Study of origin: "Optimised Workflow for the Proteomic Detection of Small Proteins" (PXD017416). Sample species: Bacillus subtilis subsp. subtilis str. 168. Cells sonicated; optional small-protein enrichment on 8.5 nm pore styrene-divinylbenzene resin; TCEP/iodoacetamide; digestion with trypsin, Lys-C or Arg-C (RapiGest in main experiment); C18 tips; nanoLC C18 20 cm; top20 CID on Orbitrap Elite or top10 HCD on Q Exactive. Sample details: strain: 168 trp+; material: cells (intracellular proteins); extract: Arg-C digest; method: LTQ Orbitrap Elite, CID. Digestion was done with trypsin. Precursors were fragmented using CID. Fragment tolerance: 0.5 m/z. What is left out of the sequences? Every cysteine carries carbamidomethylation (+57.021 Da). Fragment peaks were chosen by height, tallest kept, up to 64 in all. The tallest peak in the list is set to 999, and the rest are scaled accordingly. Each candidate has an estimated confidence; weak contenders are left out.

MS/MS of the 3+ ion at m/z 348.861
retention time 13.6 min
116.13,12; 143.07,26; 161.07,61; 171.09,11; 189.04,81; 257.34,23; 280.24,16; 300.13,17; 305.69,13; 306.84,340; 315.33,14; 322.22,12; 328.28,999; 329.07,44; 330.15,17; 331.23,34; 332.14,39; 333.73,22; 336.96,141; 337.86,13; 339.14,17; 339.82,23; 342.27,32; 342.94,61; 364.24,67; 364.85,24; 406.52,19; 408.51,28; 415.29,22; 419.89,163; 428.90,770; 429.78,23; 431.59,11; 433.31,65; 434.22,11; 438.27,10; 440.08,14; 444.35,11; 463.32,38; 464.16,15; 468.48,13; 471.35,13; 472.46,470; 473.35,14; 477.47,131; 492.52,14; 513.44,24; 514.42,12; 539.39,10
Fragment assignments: 513.44 = y4, 257.34 = y4++, 306.84 = y5++, 364.24 = y6++, 428.90 = y7++, 472.46 = y8++, 189.04 = b2, 433.31 = b4, 419.89 = y7-H2O++, 161.07 = a2, 434.22 = b4 13C
Putative peptide: TSEDVPLKR
ID confidence: 0.99
Modifications: none
Calculated monoisotopic mass: 1043.5611 Da
Share of listed intensity explained: 51%
Cleavages seen: 5 of 8
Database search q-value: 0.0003
Taxon: Bacillus subtilis
Measured neutral mass: 1043.561 Da